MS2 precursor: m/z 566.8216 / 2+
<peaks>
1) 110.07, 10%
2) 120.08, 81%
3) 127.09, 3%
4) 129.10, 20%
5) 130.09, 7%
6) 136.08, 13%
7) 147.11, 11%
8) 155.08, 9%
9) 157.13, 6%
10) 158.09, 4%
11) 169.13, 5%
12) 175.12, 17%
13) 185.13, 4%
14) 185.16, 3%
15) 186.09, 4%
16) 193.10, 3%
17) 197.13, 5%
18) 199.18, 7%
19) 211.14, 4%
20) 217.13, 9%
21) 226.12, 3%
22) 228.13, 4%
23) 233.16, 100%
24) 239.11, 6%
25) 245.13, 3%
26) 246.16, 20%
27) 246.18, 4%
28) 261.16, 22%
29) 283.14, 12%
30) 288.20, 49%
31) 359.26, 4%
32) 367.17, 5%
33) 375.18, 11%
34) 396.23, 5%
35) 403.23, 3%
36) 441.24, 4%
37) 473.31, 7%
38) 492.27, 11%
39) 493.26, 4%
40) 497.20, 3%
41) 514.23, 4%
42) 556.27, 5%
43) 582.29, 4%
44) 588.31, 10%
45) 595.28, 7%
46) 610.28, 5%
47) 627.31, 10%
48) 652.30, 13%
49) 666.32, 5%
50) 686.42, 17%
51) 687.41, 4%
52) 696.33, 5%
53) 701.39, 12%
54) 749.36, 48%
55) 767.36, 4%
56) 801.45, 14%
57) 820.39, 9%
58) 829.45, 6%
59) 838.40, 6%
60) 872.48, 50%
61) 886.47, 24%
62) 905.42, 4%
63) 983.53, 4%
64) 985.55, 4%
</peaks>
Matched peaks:
y1 147.11
y2 246.18
y3 359.26
y4 473.31
y7 686.42
y8 801.45
y9 872.48
b2 261.16
y1-H2O 129.10
y1-NH3 130.09
a2 233.16
int. IA-CO 157.13
int. IA 185.13
int. NI 228.13
immonium F 120.08
Possible peptides:
1. FIADGGVNIVK, probability 0.99
Modifications: none | Elemental formula: C52H85N13O15 | Calculated monoisotopic mass: 1131.6288 Da | Mass error: -0.1 ppm | Intensity explained: 45% | Cleavages seen: 7 of 10 | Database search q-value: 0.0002 | Source protein: small monomeric GTPase (GEV33_004300, A0A8J6HPP0) | Position in protein: 723-733 | Stretches of unproven order: F1-I2, G5-V7

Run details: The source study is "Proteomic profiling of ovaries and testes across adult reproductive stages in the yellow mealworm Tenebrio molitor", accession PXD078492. The sample analysed here came from Tenebrio molitor. Conditions of this sample: material: ovary; time: 1 days post-eclosion. Protease for the digest: trypsin. MS instrument: Q Exactive HF | fragmentation: HCD.